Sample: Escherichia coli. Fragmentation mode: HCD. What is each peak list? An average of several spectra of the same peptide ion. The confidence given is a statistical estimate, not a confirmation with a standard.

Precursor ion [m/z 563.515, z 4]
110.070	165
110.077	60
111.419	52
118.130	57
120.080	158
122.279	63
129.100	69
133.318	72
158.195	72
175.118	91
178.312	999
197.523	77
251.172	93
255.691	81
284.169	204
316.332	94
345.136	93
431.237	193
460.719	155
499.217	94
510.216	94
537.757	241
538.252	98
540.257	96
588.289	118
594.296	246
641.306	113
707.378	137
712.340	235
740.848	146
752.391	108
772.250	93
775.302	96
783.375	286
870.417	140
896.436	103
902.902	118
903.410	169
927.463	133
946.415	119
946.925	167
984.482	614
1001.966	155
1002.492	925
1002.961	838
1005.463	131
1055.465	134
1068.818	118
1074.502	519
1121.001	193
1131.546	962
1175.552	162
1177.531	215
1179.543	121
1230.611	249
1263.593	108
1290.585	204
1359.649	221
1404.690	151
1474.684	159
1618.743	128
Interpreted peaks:
284.169 → y2 +HK
431.237 → y3 +F
594.296 → y4 +Y
707.378 → y5 +L
927.463 → y7 +GY
984.482 → y8 +G
1131.546 → y9 +F
1230.611 → y10 +V
1359.649 → y11 +E
1474.684 → y12 +D
1618.743 → y14 +GS
540.257 → y14+++
902.902 → y16++ +GE
946.415 → y17++ +S
1002.961 → y18++ +L
129.100 → y1-H2O
110.070 → imm H
120.080 → imm F
903.410 → y16++ 13C
946.925 → y17++ 13C
Peptide candidates:
#1 M[Oxidation]VLSGEGSDEVFGGYLYFHK | high, 99%
PTMs: oxidation on M1; Chemical formula: C103H147N23O32S; Source protein: Asparagine synthetase B [glutamine-hydrolyzing] (asnB, P22106); Protein positions: 344-363